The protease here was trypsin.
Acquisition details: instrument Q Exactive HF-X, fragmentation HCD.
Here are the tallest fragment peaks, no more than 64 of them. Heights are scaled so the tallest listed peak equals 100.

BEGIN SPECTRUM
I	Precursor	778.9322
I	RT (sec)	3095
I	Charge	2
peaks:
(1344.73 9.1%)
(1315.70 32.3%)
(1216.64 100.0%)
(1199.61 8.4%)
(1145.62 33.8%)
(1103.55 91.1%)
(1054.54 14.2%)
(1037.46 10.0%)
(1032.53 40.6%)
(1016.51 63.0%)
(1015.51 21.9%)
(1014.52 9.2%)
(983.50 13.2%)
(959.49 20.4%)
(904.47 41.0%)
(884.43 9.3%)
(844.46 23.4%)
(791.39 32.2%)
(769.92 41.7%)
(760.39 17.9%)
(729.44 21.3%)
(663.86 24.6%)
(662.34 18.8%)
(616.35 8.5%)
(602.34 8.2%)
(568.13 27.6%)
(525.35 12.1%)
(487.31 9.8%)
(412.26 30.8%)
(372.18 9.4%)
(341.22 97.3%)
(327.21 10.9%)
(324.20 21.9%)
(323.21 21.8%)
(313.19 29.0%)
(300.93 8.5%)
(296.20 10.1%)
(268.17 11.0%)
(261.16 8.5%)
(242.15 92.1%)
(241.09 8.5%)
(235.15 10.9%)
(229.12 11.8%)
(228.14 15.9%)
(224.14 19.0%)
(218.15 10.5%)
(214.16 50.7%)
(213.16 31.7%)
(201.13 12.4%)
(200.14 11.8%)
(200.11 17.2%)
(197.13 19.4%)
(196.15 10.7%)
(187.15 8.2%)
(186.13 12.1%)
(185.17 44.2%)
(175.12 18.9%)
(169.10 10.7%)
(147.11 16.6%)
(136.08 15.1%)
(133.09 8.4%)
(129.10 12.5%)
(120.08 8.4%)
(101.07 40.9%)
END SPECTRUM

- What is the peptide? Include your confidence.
  VLQALQIESEDLAK
Reliability: probable, 90%
Alternative assignments: nothing close

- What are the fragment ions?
  101.07 (imm. Q); 129.10 (y1-H2O); 147.11 (y1); 185.17 (a2); 200.11 (int. QA); 200.14 (y2-H2O); 201.13 (y2-NH3); 213.16 (b2); 214.16 (int. LQ-CO); 218.15 (y2); 229.12 (int. DL); 242.15 (int. LQ); 313.19 (int. LQA); 323.21 (b3-H2O); 324.20 (b3-NH3); 341.22 (b3); 412.26 (b4); 525.35 (b5); 662.34 (y6); 663.86 (y12-H2O^2+); 791.39 (y7); 904.47 (y8); 1014.52 (y9-H2O); 1015.51 (y9-NH3); 1032.53 (y9); 1145.62 (y10); 1344.73 (y12)

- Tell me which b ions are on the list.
  b2, b3, b4 and b5.

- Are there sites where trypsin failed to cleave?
  Zero missed sites.

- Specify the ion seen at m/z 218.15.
  Ion y2 is the peak at m/z 218.15: the last 2 residues (AK), charge 1+.

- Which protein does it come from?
  Chromosome partition protein Smc (smc, A0A9Q3SZ95, Leuconostoc gasicomitatum), residues 747 to 760.